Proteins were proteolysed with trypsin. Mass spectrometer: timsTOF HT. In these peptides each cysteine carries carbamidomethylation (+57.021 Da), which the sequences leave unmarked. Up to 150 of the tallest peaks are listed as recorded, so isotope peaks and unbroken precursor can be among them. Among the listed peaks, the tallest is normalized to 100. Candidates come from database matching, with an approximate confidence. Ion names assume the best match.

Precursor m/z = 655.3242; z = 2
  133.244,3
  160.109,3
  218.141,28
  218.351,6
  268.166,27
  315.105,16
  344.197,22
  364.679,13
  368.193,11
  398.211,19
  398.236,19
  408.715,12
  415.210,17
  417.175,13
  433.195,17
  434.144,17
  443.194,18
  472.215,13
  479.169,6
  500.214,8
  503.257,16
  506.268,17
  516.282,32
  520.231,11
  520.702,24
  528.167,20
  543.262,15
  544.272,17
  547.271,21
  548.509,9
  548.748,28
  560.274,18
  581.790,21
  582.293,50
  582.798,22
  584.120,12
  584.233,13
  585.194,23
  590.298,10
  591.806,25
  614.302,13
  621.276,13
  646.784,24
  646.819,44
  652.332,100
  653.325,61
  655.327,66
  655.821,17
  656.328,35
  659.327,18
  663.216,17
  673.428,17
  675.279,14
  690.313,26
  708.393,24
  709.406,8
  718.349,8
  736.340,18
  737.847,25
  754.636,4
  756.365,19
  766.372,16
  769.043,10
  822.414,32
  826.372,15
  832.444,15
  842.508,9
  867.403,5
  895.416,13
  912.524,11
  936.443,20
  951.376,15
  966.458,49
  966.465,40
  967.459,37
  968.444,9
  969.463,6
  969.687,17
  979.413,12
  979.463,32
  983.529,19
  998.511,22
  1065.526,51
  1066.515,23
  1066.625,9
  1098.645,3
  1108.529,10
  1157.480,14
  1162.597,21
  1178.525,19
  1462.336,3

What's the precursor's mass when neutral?
Applying (m/z − 1.00728) × 2 yields 1308.634 Da.

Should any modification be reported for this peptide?
No modification to report.

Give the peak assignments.
652.332 y6, 766.372 y7 +N, 895.416 y8 +E, 966.458 y9 +A, 1065.526 y10 +V, 581.790 y11^2+ +P, 344.197 b3 +FPV, 544.272 b5 +AE, 516.282 a5, 646.819 prec-NH3^2+, 655.327 prec^2+, 268.166 int. PVA, 967.459 y9 iso1

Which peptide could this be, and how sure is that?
{"FPVAENPSSSFK": "confident, 99%"}